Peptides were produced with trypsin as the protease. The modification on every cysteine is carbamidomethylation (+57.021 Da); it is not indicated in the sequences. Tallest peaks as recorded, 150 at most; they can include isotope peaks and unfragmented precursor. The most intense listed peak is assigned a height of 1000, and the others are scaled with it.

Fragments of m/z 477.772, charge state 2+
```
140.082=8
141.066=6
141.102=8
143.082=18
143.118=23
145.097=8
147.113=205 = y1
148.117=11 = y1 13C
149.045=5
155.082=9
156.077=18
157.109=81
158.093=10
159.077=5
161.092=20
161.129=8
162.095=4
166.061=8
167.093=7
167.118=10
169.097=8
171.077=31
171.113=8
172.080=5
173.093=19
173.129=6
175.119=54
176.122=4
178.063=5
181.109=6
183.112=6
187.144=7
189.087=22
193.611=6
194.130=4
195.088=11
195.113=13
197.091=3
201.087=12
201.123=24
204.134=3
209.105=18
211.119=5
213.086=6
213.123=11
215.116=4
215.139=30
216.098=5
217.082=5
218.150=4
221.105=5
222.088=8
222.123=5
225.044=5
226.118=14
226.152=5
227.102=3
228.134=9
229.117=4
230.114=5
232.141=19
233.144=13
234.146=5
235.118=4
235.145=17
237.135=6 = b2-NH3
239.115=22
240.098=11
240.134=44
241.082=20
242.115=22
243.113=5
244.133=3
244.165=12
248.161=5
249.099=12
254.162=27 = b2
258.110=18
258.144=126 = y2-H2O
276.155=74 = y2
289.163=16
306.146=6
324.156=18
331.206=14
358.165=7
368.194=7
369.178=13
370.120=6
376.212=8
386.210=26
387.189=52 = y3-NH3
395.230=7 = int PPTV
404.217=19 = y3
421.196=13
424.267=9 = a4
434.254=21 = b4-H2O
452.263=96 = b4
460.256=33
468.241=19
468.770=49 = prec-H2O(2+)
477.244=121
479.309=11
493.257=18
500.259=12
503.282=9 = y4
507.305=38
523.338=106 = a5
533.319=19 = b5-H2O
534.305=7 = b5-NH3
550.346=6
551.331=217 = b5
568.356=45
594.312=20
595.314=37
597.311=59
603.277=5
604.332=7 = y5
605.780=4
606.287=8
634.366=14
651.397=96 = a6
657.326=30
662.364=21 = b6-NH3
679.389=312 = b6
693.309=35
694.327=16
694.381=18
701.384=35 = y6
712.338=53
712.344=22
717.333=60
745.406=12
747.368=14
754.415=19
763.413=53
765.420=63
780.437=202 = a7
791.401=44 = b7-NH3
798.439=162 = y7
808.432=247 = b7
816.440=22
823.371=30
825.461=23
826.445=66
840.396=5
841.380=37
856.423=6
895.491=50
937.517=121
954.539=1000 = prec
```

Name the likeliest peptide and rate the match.
RPPTVQEK (confident, 99%)

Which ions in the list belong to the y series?
y1, y2, y3, y4, y5, y6 and y7.

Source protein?
Envoplakin (EVPL, Q92817), residues 1452 to 1459.

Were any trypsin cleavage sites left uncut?
Zero.